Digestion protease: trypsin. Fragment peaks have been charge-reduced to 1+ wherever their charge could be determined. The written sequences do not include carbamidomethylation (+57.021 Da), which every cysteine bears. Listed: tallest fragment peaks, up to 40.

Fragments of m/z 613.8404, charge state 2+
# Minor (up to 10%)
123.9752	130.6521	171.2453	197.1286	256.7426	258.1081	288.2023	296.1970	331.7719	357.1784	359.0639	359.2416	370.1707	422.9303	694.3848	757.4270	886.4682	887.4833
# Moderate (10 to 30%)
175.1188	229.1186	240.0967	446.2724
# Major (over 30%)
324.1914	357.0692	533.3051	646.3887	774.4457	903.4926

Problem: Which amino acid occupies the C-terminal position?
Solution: The residue is arginine (R).

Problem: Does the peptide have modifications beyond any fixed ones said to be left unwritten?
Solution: Yes, the peptide is modified: cyclisation to pyroglutamate on the N-terminus.

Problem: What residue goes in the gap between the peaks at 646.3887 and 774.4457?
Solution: The two peaks differ by 128.0570; this matches glutamine (Q), residue mass 128.0586.

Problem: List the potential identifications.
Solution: [Gln->pyro-Glu]-QLVEQLSSALR
Assignment confidence: 99%

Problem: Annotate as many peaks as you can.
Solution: y5 = 533.3051, y6 = 646.3887, y7 = 774.4457, y8 = 903.4926, b3 = 324.1914, int(VE) = 229.1186, y1 = 175.1188, y4 = 446.2724, int(EQ-H2O) = 240.0967, y3 = 359.2416, int(EQ) = 258.1081, y7-NH3 = 757.4270, y8-NH3 = 886.4682, int(VEQ) = 357.1784, a3 = 296.1970, y2 = 288.2023, b6 = 694.3848, a2 = 197.1286

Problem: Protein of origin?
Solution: Proteasome activator complex subunit 4B-like (LOC113498779, A0A7E5W289, Trichoplusia ni), residues 1711 to 1721.

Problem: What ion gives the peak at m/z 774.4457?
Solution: What appears at m/z 774.4457 is y7, namely the last 7 residues (QLSSALR), charge 1+.

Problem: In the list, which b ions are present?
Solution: b3 and b6.

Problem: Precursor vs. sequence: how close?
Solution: Calculation gives m/z 613.8406, hence an error of -0.3 ppm.